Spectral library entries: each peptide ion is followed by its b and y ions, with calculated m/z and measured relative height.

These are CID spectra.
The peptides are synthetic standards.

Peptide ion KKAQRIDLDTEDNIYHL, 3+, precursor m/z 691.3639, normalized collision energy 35
257.197 1 b2
269.161 12 y2
273.158 1 y4²⁺
306.701 1 b5²⁺
328.234 1 b3
330.179 1 y5²⁺
363.243 1 b6²⁺
420.756 10 b7²⁺
432.224 6 y3
452.214 1 y7²⁺
456.293 1 b4
477.298 4 b8²⁺
502.738 1 y8²⁺
534.812 15 b9²⁺
545.308 1 y4
560.251 2 y9²⁺
585.336 5 b10²⁺
612.394 2 b5
616.793 3 y10²⁺
649.857 11 b11²⁺
659.351 12 y5
674.307 4 y11²⁺
707.370 7 b12²⁺
725.478 1 b6
764.392 12 b13²⁺
774.378 6 y6
808.899 2 y13²⁺
820.934 36 b14²⁺
840.505 2 b7
872.929 4 y14²⁺
902.465 100 b15²⁺
903.421 19 y7
908.447 50 y15²⁺
953.589 1 b8
970.995 3 b16²⁺
972.495 54 y16²⁺
1004.468 14 y8
1068.616 2 b9
1119.495 3 y9
1169.664 1 b10
1232.579 7 y10
1298.706 1 b11
1347.606 1 y11
1413.733 1 b12
1460.690 1 y12
1527.776 1 b13
1616.792 1 y13
1640.860 1 b14
1803.924 1 b15

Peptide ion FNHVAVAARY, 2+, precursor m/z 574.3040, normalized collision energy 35
182.081 4 y1
262.119 9 b2
285.145 1 b5²⁺
290.166 2 y5²⁺
338.182 12 y2
370.198 1 b7²⁺
375.219 2 y7²⁺
399.178 26 b3
409.219 17 y3
443.748 88 y8²⁺
480.257 31 y4
483.767 56 b9²⁺
498.246 37 b4
500.770 13 y9²⁺
569.283 1 b5
579.325 12 y5
650.362 100 y6
668.352 15 b6
739.389 10 b7
749.430 36 y7
810.426 4 b8
886.489 50 y8
966.527 5 b9
1000.532 2 y9

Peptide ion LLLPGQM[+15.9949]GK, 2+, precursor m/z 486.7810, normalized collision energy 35
147.113 1 y1
204.134 1 y2
227.175 36 b2
240.118 1 y4²⁺
268.628 1 y5²⁺
317.155 7 y6²⁺
340.259 28 b3
351.170 1 y3
373.697 47 y7²⁺
430.239 1 y8²⁺
437.312 1 b4
479.228 1 y4
494.334 1 b5
536.250 2 y5
622.392 1 b6
633.302 100 y6
746.387 21 y7
769.428 1 b7
826.449 1 b8
859.471 1 y8

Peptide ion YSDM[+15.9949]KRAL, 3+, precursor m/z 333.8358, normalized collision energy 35
132.102 1 y1
203.139 1 y2
244.171 1 y4²⁺
251.103 3 b2
317.689 100 y5²⁺
321.134 1 b5²⁺
359.240 1 y3
366.130 18 b3
375.202 20 y6²⁺
399.184 1 b6²⁺
418.718 77 y7²⁺
434.703 1 b7²⁺
487.335 1 y4
513.165 1 b4
634.370 1 y5